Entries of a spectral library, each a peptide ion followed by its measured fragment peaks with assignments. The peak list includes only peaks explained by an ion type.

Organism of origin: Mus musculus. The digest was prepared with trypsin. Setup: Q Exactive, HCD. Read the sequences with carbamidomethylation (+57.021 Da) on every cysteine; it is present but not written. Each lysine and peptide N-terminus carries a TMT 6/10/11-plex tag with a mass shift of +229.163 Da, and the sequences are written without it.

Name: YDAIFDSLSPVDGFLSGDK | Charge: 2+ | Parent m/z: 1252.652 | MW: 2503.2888
          mz       Height   annotation
     120.081            9   immonium F
     173.056           12  internal-DG
     230.170           97      tag ion
     258.144            7 internal-LSG
     365.238           18           a1
     376.275           67           y1
     393.233           12           b1
     508.260          100           b2
     548.323            9           y3
     579.298           67           b3
     635.356           12           y4
     664.389           11           a4
     692.383           38           b4
     952.528           30           y7
     954.474           30           b6
    1041.506            6           b7
Reliability: 0.99